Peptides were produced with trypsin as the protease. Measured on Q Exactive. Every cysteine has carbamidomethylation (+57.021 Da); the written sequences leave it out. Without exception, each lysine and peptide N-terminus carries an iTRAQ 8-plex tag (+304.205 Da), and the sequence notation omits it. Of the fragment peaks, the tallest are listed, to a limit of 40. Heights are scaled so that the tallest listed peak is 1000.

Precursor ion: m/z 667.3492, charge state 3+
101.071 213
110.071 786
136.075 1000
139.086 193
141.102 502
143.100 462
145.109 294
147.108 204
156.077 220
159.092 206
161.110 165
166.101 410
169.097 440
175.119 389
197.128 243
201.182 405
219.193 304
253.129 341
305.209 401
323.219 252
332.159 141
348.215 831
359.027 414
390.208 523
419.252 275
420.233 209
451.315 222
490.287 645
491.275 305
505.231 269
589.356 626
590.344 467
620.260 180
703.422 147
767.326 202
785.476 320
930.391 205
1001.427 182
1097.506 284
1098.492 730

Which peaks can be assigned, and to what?
m/z 175.12: y1
m/z 390.21: y3
m/z 505.23: y4
m/z 620.26: y5
m/z 767.33: y6
m/z 930.39: y7
m/z 1001.43: y8
m/z 1098.49: y9
m/z 419.25: b1
m/z 490.29: b2
m/z 589.36: b3
m/z 785.48: b5-H2O
m/z 332.16: internal PAY
m/z 101.07: imm Q
m/z 136.08: imm Y
m/z 305.21: cleaved tag

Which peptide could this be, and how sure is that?
NAVITVPAYFN[+0.9840]DSQR
Reliability: 99%

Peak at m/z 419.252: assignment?
Peak at m/z 419.252, assigned b1: the first residue (N), charge 1+.

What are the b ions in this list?
b1, b2 and b3.